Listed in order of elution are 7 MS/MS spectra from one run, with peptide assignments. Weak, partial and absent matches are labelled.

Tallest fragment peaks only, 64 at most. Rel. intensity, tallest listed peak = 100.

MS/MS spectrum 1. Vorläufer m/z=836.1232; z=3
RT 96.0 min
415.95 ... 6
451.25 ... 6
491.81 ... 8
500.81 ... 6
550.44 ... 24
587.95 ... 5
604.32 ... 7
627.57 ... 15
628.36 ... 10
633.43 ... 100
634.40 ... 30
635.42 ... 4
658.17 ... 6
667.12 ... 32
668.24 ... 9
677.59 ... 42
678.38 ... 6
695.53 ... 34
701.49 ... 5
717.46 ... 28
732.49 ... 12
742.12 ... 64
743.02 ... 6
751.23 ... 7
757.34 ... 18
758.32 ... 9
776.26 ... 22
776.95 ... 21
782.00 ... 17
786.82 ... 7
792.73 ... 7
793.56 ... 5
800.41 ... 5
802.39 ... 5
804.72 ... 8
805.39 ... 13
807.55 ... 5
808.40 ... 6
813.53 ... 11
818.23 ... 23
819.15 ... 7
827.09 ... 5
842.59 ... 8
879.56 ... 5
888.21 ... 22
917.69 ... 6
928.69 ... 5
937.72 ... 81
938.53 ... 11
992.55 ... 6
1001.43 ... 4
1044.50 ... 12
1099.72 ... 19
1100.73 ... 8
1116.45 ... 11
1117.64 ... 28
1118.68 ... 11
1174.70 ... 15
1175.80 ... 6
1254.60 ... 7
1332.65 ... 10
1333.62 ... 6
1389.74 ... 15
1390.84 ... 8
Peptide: (+304.21)-AEVLISTVGPEDC(+57.02)VVPFLTR
Confidence in the match: 90%
PTMs: a TMTpro tag on the N-terminus and carbamidomethylation on C13
Molecular formula: C106[13C]7H185N25[15N]2O34S
Intensity explained: 54%
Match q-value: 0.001
Source protein: Methionine--tRNA ligase, cytoplasmic (MARS1, P56192)
Location: 26-45
Labelled peaks: 604.32 = b3; 627.57 = b10-18^2; 633.43 = y5; 634.40 = y5 iso1; 667.12 = y11^2; 695.53 = y12^2; 717.46 = b4; 732.49 = y6; 813.53 = y7-18; 888.21 = b14^2; 917.69 = b6; 928.69 = b15-18^2; 937.72 = b15^2; 992.55 = y18-18^2; 1099.72 = b8-18; 1100.73 = b8-18 iso1; 1116.45 = b18^2; 1117.64 = b8; 1118.68 = b8 iso1; 1174.70 = b9; 1175.80 = b9 iso1; 1332.65 = y11; 1333.62 = y11 iso1; 1389.74 = y12; 1390.84 = y12 iso1

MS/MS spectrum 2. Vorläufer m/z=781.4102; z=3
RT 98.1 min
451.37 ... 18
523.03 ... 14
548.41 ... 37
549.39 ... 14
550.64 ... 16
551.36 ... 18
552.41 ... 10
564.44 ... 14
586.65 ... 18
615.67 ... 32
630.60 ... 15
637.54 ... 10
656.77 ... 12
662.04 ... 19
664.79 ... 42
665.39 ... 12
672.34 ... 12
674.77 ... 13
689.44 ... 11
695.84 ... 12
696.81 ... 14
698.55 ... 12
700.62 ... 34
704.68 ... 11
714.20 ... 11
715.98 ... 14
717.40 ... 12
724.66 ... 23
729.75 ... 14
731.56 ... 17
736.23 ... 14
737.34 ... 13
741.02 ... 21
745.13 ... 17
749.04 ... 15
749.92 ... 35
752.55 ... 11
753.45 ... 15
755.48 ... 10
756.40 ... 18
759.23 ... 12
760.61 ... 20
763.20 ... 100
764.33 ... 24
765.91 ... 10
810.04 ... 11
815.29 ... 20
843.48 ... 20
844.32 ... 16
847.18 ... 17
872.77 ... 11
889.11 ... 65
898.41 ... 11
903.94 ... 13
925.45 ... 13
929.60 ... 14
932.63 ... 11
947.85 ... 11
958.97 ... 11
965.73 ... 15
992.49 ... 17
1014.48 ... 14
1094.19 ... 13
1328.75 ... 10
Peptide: (+304.21)-IIVWDVAAGVAQC(+57.02)EIQEH
Confidence in the match: 80%
Other contenders: none of these - 20%
Labelled peaks: 548.41 = y9-18^2; 615.67 = b9^2; 630.60 = b3; 656.77 = y12^2; 664.79 = b10^2; 700.62 = b11^2; 815.29 = y6; 965.73 = b15^2; 1014.48 = y8; 1094.19 = b17^2; 1328.75 = b10

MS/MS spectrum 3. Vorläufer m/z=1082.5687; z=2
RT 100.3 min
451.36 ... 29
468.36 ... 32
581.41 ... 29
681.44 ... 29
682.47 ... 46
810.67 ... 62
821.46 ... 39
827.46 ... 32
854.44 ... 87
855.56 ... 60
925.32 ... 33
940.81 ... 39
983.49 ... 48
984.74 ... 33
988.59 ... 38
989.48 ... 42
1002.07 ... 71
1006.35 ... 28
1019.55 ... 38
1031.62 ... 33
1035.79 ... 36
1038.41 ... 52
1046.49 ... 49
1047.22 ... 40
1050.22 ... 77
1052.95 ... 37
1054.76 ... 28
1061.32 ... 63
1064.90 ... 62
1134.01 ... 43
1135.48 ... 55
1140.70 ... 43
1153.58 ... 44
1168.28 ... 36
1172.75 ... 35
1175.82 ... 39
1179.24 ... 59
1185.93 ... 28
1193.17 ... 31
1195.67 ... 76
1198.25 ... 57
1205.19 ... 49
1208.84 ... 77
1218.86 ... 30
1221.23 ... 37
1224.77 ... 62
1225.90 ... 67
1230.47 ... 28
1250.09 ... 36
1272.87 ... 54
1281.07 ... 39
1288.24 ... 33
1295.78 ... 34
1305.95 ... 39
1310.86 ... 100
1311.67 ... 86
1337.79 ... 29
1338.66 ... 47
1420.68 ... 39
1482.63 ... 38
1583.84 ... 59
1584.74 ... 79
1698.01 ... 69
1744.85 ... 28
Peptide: (+304.21)-YITGDQ(+0.98)LGALYQDFVR
Confidence in the match: 98%
PTMs: a TMTpro tag on the N-terminus and deamidation on Q6
Molecular formula: C93[13C]7H151N21[15N]2O30
Intensity explained: 25%
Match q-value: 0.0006
Source protein: Gamma-enolase (ENO2, P09104)
Location: 270-285
Labelled peaks: 468.36 = b1; 581.41 = b2; 682.47 = b3; 827.46 = y6; 854.44 = b5; 855.56 = b5 iso1; 983.49 = b6; 1153.58 = b8; 1224.77 = b9; 1310.86 = y11; 1311.67 = y11 iso1; 1337.79 = b10; 1482.63 = y13; 1583.84 = y14

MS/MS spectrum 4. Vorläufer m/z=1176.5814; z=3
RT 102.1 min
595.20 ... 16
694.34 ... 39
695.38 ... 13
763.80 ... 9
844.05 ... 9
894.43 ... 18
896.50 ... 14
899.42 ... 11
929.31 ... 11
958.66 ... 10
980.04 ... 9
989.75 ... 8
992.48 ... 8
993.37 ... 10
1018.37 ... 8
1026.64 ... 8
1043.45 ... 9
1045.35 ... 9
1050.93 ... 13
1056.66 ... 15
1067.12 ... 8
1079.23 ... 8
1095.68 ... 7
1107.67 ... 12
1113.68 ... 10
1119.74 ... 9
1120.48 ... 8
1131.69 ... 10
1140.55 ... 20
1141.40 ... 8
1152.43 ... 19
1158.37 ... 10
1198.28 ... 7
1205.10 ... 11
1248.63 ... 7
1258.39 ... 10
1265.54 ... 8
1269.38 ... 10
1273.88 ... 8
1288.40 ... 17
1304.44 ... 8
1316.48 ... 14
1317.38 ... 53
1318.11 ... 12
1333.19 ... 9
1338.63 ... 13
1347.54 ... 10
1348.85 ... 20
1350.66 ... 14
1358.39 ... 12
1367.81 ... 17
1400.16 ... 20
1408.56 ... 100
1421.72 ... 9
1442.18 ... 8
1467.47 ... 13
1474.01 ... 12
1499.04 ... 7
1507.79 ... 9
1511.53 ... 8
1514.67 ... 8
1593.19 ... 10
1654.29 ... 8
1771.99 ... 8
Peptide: (+304.21)-NPNAVVTLENWQFEEWGSQVTVVSSDMR at M+1
Confidence in the match: 90%
PTMs: a TMTpro tag on the N-terminus
Molecular formula: C149[13C]7H237N39[15N]2O50S
Intensity explained: 40%
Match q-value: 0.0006
Source protein: Protein arginine N-methyltransferase 5 (PRMT5, O14744)
Location: 394-421
Labelled peaks: 595.20 = y5; 694.34 = y6; 695.38 = y6 iso1; 894.43 = y8; 899.42 = b6; 929.31 = y16^2; 993.37 = y9 or y17^2; 1095.68 = b8-18; 1113.68 = b8; 1131.69 = b16^2; 1248.63 = y12-17; 1265.54 = y12; 1317.38 = b20^2; 1338.63 = b10-18; 1367.81 = b21^2; 1408.56 = b22-18^2

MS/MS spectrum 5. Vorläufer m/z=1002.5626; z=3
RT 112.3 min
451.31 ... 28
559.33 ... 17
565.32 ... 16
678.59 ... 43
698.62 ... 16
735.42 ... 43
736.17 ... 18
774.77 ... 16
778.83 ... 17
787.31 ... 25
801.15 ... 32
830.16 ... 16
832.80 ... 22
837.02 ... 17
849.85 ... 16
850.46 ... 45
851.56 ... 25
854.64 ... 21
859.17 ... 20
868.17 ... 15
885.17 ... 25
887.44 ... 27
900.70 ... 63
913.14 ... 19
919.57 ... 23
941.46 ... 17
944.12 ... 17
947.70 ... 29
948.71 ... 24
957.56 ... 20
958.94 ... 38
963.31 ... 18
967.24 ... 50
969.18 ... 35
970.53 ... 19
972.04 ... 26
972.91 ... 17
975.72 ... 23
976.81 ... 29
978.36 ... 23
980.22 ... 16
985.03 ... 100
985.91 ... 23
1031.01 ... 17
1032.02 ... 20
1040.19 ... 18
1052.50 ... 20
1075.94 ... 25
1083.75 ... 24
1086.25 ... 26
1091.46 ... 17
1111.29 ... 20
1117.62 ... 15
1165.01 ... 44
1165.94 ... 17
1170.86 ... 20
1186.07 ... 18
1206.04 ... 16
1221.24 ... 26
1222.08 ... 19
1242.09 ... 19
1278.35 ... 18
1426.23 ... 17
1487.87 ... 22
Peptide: (+304.21)-ASELPVSEVASILQADLQN(+0.98)GLNK(+304.21)
Confidence in the match: 85%
Other contenders: none of these - 15%
PTMs: a TMTpro tag on the N-terminus, deamidation on N19 and a TMTpro tag on K23
Molecular formula: C119[13C]14H223N29[15N]4O44
Intensity explained: 30%
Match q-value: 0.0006
Source protein: Calcium-transporting ATPase type 2C member 1 (ATP2C1, P98194)
Location: 26-48
Labelled peaks: 451.31 = y1; 565.32 = y2; 678.59 = y3; 735.42 = y4; 801.15 = b13^2; 850.46 = y5; 851.56 = y5 iso1; 900.70 = b15^2; 970.53 = b7-18; 978.36 = y6; 1091.46 = y7; 1117.62 = b8; 1165.01 = b20^2; 1221.24 = b21^2; 1278.35 = b22^2; 1487.87 = b12

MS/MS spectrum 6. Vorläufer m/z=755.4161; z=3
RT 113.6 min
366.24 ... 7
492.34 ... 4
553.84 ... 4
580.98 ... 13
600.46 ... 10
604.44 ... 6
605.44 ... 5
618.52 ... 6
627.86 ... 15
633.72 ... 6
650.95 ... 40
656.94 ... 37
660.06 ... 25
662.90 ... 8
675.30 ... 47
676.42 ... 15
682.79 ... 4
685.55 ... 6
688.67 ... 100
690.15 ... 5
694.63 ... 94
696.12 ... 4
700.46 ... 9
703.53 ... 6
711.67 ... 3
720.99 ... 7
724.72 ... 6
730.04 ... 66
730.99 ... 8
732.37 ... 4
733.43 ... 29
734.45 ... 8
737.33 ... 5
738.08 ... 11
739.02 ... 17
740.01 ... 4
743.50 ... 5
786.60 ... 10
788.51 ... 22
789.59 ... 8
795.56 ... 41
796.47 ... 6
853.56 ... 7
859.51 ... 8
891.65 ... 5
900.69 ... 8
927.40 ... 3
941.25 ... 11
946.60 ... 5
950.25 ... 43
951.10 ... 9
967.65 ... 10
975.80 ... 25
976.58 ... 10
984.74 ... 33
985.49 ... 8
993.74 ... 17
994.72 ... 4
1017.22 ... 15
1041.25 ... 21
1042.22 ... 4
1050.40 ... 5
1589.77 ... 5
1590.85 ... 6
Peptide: (+304.21)-VTVEPQDSGTSALPLVSLF
Confidence in the match: 90%
PTMs: a TMTpro tag on the N-terminus
Molecular formula: C96[13C]7H167N21[15N]2O33
Intensity explained: 63%
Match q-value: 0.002
Source protein: Mannosyl-oligosaccharide glucosidase (MOGS, Q13724)
Location: 188-206
Labelled peaks: 366.24 = y3; 580.98 = b8^2; 600.46 = b9-18^2; 604.44 = b3; 650.95 = b10-18^2; 660.06 = b10^2; 675.30 = y6; 676.42 = y6 iso1; 694.63 = b11-18^2; 703.53 = b11^2; 730.04 = b12-18^2; 733.43 = b4; 734.45 = b4 iso1; 739.02 = b12^2; 786.60 = b13-18^2; 788.51 = y7; 789.59 = y7 iso1; 795.56 = b13^2; 859.51 = y8; 891.65 = b15-18^2; 900.69 = b15^2; 941.25 = b16-18^2; 946.60 = y9; 950.25 = b16^2; 984.74 = b17-18^2; 993.74 = b17^2; 1041.25 = b18-18^2; 1050.40 = b18^2; 1589.77 = b13; 1590.85 = b13 iso1

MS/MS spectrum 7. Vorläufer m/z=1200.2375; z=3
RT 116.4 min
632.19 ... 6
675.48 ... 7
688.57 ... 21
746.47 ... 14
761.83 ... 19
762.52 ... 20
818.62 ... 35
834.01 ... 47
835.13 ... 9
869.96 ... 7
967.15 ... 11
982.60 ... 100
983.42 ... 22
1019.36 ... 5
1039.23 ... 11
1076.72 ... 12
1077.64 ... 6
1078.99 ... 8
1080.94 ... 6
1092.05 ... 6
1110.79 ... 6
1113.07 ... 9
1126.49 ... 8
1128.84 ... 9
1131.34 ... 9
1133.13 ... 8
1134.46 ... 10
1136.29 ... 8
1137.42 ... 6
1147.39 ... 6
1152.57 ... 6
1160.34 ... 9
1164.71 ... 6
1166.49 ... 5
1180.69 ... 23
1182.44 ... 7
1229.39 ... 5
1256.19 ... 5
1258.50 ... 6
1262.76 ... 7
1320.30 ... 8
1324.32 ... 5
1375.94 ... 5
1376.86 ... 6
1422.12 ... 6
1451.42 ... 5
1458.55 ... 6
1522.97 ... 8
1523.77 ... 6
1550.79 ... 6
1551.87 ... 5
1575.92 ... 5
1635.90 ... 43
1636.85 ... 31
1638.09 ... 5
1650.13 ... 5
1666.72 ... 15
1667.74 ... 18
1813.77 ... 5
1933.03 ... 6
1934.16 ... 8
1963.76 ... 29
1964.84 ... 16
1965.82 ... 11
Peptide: (+304.21)-VSALASGADWLFIPEAPPEDGWENFMC(+57.02)ER
Confidence in the match: 90%
PTMs: a TMTpro tag on the N-terminus and carbamidomethylation on C27
Molecular formula: C156[13C]7H237N37[15N]2O49S2
Intensity explained: 60%
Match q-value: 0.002
Source protein: ATP-dependent 6-phosphofructokinase, liver type (PFKL, P17858)
Location: 218-246
Labelled peaks: 675.48 = b4; 688.57 = b11^2; 746.47 = b5; 761.83 = b12^2; 818.62 = b13^2; 834.01 = y13^2; 967.15 = b16^2; 982.60 = y16^2; 1039.23 = y17^2; 1076.72 = b9; 1077.64 = b9 iso1; 1128.84 = b19^2; 1262.76 = b10; 1522.97 = b12; 1523.77 = b12 iso1; 1635.90 = b13; 1636.85 = b13 iso1; 1666.72 = y13; 1667.74 = y13 iso1; 1933.03 = b16; 1934.16 = b16 iso1; 1963.76 = y16; 1964.84 = y16 iso1

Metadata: Sample species: Homo sapiens. Experimental condition: material: retina (macular punch inferior to fovea); mixed in multiplex: post-mortem interval 12 h and 18 h, 7 donors; fraction: high pH fraction 28% acetonitrile. Proteolysis was carried out with trypsin. Fragmentation by CID; spectra measured on Orbitrap Eclipse. Expect fragment mass errors of up to 0.5 m/z.